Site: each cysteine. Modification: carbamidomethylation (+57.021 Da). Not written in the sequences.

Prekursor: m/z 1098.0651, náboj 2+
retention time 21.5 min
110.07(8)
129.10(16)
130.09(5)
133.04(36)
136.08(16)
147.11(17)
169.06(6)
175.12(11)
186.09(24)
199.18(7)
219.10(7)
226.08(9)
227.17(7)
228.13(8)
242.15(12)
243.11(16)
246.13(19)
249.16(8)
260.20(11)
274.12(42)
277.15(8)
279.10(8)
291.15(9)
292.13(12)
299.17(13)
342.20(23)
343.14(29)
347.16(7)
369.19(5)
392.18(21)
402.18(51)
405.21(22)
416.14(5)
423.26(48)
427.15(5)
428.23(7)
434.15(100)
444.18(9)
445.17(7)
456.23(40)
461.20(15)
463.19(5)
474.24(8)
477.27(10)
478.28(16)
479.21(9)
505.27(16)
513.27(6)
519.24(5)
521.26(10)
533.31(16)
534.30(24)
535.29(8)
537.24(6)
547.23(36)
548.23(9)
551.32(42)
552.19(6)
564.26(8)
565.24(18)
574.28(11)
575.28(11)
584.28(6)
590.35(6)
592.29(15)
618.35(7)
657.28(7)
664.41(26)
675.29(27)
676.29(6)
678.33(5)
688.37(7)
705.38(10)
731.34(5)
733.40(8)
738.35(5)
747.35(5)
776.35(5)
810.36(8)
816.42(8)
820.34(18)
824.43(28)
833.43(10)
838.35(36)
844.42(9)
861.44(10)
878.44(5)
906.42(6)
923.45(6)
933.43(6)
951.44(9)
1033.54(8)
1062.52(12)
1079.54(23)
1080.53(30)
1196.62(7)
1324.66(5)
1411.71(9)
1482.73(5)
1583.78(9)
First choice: GQIVDVTASQYTVQLAGTSEK (prob. 90%)
Calculated monoisotopic mass: 2194.1117 Da; Precursor mass error: +1.8 ppm; Explained intensity: 15%; Bond coverage: 14 of 20; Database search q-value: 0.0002; Protein: Acetolactate synthase small subunit (VC_2482, Q9KP91); Location: 110-130; Taxon: Vibrio cholerae
Peak labels: 129.10: y1-H2O, 130.09: y1-NH3, 136.08: Y immonium, 147.11: y1, 169.06: b2-NH3, 186.09: b2, 299.17: b3, 513.27: b5, 521.26: y5, 574.28: y6-H2O, 592.29: y6, 705.38: y7, 816.42: y8-NH3, 833.43: y8, 1033.54: y10, 1196.62: y11, 1324.66: y12, 1411.71: y13, 1482.73: y14, 1583.78: y15

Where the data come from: In terms of species, the sample is from Vibrio cholerae O1 biovar El Tor str. N16961. Conditions of this sample: strain: N16961; material: membrane fraction; fraction: gel band 10. Peptides were generated by digestion with trypsin. Source instrument: Orbitrap Fusion Lumos.